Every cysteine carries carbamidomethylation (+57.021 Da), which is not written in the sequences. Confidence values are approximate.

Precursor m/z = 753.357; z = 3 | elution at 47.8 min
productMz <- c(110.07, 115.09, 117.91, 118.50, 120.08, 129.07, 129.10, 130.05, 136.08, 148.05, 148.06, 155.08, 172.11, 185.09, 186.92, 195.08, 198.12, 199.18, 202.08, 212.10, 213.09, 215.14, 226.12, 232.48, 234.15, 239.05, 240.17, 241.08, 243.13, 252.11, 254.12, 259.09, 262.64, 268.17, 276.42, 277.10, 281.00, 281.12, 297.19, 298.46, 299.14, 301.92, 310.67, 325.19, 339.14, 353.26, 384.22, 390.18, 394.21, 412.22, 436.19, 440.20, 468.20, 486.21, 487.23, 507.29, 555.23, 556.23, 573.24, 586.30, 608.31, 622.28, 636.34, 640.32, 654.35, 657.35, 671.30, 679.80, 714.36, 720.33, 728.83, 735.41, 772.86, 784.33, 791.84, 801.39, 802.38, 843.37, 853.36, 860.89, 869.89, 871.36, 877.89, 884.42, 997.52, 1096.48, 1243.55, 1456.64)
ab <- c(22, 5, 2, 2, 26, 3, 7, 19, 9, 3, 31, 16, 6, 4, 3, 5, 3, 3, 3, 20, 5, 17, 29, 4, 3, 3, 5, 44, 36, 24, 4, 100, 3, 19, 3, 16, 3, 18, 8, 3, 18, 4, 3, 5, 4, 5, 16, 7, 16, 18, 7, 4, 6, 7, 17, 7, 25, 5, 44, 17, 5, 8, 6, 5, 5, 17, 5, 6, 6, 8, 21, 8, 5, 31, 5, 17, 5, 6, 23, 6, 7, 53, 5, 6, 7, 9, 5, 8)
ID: HNSFSPNSPQFNVSGPGLLEE via the M+1 peak
Certainty: strong
Modifications: none | Molecular formula: C99H145N27O34 | Calculated monoisotopic mass: 2256.0447 Da | Intensity explained: 73% | Bond coverage: 15 of 20 | Protein: N-terminal EF-hand calcium-binding protein 1 (NECAB1, Q8N987) | Location: 190-210 | Observed mass: 2257.049 Da (M+1 peak) | Order taken from the database: H1-N2, P6-N7, P9-Q10, N12-V13, P16-G17
Assigned peaks: 110.07 [imm. H], 120.08 [imm. F], 130.05 [y1-H2O], 148.06 [y1], 155.08 [internal GP], 185.09 [internal SP], 198.12 [internal PQ-CO], 202.08 [internal NS], 212.10 [internal PN], 215.14 [internal LE-CO], 226.12 [internal PQ], 243.13 [internal LE], 252.11 [b2], 259.09 [y2-H2O], 268.17 [internal PGL], 277.10 [y2], 281.12 [internal SPN-H2O], 299.14 [internal SPN], 325.19 [internal GPGL], 339.14 [b3], 390.18 [y3], 436.19 [b8^2], 468.20 [b4-H2O], 486.21 [b4], 487.23 [internal PQFN], 555.23 [b5-H2O], 573.24 [b5], 586.30 [internal PQFNV], 622.28 [b11^2], 657.35 [y6], 714.36 [y7], 720.33 [b13-NH3^2], 728.83 [b13^2], 784.33 [b7], 791.84 [b15-H2O^2], 801.39 [y8], 843.37 [a8], 853.36 [b8-H2O], 871.36 [b8], 877.89 [b17^2], 1096.48 [b10], 1243.55 [b11], 1456.64 [b13]

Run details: Source organism: Homo sapiens. Fragmentation used: HCD.